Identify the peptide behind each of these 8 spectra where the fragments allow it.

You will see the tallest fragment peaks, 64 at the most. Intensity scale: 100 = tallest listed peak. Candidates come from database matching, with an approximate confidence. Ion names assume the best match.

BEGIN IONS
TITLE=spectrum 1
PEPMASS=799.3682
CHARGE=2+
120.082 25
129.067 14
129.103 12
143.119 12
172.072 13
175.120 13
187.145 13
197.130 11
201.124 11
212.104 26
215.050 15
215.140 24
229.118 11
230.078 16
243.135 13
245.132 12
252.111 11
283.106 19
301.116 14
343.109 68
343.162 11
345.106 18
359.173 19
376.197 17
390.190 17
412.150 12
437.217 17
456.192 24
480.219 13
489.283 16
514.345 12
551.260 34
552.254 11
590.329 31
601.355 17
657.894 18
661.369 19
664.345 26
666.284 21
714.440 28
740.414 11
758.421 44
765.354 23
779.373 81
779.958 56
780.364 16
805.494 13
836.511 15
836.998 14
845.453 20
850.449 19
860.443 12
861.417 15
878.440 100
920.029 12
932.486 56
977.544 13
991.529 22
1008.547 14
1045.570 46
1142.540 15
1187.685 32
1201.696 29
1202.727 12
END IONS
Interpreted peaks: no assignments
Sequences that fit: none found

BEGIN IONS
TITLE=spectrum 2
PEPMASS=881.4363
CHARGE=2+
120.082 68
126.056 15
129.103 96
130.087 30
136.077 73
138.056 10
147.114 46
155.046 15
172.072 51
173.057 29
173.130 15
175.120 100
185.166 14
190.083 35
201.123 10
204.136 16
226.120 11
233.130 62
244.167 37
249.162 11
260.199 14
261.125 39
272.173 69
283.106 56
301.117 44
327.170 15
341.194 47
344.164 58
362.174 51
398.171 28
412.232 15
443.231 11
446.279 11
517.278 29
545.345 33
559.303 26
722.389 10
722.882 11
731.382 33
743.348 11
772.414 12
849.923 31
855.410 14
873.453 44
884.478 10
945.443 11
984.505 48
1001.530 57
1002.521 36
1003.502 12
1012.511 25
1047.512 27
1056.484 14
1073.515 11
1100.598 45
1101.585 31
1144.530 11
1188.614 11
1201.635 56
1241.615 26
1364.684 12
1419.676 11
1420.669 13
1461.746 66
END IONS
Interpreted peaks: y1 +K at 147.114 | y2 +G at 204.136 | y3 +H at 341.194 | y4 +A at 412.232 | y5 +F at 559.303 | y7 +NV at 772.414 | y8 +T at 873.453 | y9 +Q at 1001.530 | y10 +V at 1100.598 | y11 +T at 1201.635 | y12 +Y at 1364.684 | y13 +P at 1461.746 | y13++ at 731.382 | b2 +[+27.9949]-SG at 173.057 | b3 +Q at 301.117 | b4 +P at 398.171 | y1-H2O at 129.103 | y1-NH3 at 130.087 | y9-NH3 at 984.505 | y13-H2O++ at 722.389 | y13-NH3++ at 722.882 | b2-H2O at 155.046 | b3-H2O at 283.106 | b7-H2O at 743.348 | internal-TV-CO at 173.130 | internal-TV at 201.123 | internal-QP at 226.120 | internal-PY-CO at 233.130 | internal-PY at 261.125 | internal-PYT-H2O at 344.164 | internal-PYT at 362.174 | internal-VQTN at 443.231 | imm F at 120.082 | imm Y at 136.077
Sequences that fit: {"[+27.9949]-SGQPYTVQTNVFAHGK": "65%", "S[+27.9949]GQPYTVQTNVFAHGK": "25%"}
The doubt is over which residue is modified.

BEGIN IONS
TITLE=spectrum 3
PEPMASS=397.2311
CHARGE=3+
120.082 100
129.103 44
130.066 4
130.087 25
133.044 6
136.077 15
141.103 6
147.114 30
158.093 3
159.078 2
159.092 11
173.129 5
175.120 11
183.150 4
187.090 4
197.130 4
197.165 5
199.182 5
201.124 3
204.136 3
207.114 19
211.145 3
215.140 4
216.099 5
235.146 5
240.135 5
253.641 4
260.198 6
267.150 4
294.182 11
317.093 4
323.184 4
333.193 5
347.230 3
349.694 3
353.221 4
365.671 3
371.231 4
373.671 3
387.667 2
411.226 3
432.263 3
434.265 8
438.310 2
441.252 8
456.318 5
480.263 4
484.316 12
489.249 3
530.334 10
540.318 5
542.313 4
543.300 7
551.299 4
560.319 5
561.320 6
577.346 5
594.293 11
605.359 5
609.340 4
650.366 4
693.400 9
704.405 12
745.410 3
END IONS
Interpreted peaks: y1 +K at 147.114 | y2 +F at 294.182 | y3 +F at 441.252 | y4 +V at 540.318 | b2 +KH[+57.0215] at 323.184 | b4 +LD at 551.299 | b5 +V at 650.366 | y1-H2O at 129.103 | y1-NH3 at 130.087 | b4-H2O++ at 267.150 | imm F at 120.082
Sequences that fit: {"KH[+57.0215]LDVVFFK": "45%", "K[+57.0215]HLDVVFFK": "30%"}
The doubt is over which residue is modified.

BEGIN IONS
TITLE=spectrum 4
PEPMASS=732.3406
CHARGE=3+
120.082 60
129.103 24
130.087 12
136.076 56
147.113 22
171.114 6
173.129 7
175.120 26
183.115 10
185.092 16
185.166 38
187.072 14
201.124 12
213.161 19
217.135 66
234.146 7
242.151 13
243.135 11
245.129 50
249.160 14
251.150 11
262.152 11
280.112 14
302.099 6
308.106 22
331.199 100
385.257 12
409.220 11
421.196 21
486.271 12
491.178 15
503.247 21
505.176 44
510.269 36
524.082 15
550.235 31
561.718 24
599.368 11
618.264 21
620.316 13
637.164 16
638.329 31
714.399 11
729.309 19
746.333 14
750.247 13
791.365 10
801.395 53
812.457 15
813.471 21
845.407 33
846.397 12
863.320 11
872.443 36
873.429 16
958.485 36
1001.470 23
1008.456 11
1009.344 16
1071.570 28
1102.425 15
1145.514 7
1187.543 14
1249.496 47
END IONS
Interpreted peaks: y1 +R at 175.120 | y2 +S at 262.152 | y3 +F at 409.220 | y4 +T at 510.269 | y5 +Q at 638.329 | y6 +Y at 801.395 | y7 +A at 872.443 | y8 +E at 1001.470 | y10 +GE at 1187.543 | b2 +C[+57.0215]F at 308.106 | b3 +L at 421.196 | b4 +E at 550.235 | b6 +LQ at 791.365 | y2-NH3 at 245.129 | y5-H2O at 620.316 | b7-NH3 at 873.429 | a2 at 280.112 | internal-DGE at 302.099 | imm F at 120.082 | imm Y at 136.076
Sequences that fit: {"C[+57.0215]FLELQVDGEEAYQTFSR with an M+3 precursor": "95%", "C[+57.0215]FLELQ[+0.9840]VDGEEAYQTFSR with an M+2 precursor": "5%"}
Either deamidation, or the instrument picked a heavier isotope.

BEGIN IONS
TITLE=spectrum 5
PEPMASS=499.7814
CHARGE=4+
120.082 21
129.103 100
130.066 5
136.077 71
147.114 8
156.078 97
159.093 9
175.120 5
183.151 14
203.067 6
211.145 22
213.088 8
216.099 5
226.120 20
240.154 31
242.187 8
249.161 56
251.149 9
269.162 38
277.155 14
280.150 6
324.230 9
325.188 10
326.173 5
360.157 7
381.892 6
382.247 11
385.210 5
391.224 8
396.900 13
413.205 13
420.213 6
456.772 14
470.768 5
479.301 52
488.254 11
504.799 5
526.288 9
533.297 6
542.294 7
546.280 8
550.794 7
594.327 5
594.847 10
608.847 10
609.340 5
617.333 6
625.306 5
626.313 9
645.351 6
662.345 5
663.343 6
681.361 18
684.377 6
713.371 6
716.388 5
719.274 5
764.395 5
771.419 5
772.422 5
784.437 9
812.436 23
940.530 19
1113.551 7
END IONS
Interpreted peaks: y1 +H at 156.078 | y2 +L at 269.162 | y3 +L at 382.247 | y4 +P at 479.301 | y4++ at 240.154 | y5 +D at 594.327 | y6 +S at 681.361 | b2 +YI at 277.155 | b5 +KPD at 617.333 | b6 +F at 764.395 | b10++ at 608.847 | y6-H2O at 663.343 | b9-NH3++ at 550.794 | a2 at 249.161 | internal-PL-CO at 183.151 | internal-SD at 203.067 | internal-PL at 211.145 | internal-PD at 213.088 | internal-PQ at 226.120 | internal-IK at 242.187 | internal-PLL at 324.230 | internal-PQV at 325.188 | internal-DPL at 326.173 | internal-PDF at 360.157 | internal-SDPL at 413.205 | internal-KPDF at 488.254 | internal-PDFKPQ at 713.371 | imm F at 120.082 | imm Y at 136.077
Sequences that fit: {"YIKPDFKPQVVSDPLLH": "99%"}

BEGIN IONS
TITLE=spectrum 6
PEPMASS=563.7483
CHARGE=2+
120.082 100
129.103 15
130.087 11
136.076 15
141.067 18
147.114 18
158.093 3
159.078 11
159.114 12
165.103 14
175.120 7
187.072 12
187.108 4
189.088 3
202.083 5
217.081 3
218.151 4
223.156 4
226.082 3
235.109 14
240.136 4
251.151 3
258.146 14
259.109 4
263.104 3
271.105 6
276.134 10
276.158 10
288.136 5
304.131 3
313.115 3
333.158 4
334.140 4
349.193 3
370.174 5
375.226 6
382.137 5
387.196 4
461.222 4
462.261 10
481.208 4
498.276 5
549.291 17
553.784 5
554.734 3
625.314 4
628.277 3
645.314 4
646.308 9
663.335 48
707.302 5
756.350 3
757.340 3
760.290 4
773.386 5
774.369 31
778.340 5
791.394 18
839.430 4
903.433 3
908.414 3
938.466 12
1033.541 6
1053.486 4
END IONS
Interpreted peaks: y1 +K at 147.114 | y2 +A at 218.151 | y3 +M at 349.193 | y6 +S[+27.9949]NE at 707.302 | y7 +A at 778.340 | y1-H2O at 129.103 | y1-NH3 at 130.087 | b7-H2O at 760.290 | a2 at 158.093 | parent-H2O++ at 554.734 | imm Y at 136.076
Sequences that fit: {"QGYAS[+27.9949]NEMAK": "40%"}

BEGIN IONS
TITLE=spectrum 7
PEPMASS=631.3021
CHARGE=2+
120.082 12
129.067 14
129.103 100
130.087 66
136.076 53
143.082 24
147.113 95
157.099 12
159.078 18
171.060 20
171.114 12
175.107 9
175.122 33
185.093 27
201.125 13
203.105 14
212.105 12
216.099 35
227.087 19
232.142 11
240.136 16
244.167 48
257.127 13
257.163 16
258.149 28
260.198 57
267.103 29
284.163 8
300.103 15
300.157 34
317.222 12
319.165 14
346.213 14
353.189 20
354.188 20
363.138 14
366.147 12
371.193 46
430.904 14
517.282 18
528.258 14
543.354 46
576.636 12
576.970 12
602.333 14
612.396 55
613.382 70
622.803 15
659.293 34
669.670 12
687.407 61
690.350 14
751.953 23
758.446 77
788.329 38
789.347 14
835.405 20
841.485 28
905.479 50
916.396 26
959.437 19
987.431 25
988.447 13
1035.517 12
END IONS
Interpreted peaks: no assignments
Sequences that fit: not identified

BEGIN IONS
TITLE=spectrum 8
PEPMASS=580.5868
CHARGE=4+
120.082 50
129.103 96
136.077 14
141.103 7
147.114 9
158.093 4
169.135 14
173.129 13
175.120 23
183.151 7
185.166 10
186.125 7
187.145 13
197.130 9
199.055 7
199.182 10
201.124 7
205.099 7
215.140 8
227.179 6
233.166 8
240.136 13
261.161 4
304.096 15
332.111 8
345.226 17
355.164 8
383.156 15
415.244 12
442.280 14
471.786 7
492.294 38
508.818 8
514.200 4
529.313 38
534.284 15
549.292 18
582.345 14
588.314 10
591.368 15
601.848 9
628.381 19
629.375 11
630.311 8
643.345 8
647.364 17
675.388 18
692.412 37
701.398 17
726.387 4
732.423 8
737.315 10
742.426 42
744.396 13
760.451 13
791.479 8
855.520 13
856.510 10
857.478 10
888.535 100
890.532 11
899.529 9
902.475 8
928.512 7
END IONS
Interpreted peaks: y1 +R at 175.120 | y3 +GI at 345.226 | y4 +F at 492.294 | y5 +V at 591.368 | y6 +T at 692.412 | y7 +V at 791.479 | y8 +P at 888.535 | y9++ +K at 508.818 | y11++ +GE at 601.848 | y12++ +F at 675.388 | b5 at 643.345 | b6 +T at 744.396 | b7 +L at 857.478 | y1-NH3 at 158.093 | b6-H2O at 726.387 | a1 at 129.103 | internal-PV-CO at 169.135 | internal-VT-CO at 173.129 | internal-TL-CO at 187.145 | internal-PV at 197.130 | internal-VT at 201.124 | internal-FG at 205.099 | internal-TL at 215.140 | internal-LF-CO at 233.166 | internal-LF at 261.161 | imm F at 120.082
Sequences that fit: {"[+57.0215]-VKDDKTLLFGEKPVTVFGIR": "35%", "VKDDK[+57.0215]TLLFGEKPVTVFGIR": "20%", "VK[+57.0215]DDKTLLFGEKPVTVFGIR": "20%"}
The doubt is over which residue is modified.

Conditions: Origin (species): Arabidopsis thaliana. Protease used: trypsin. Instrument = Q Exactive.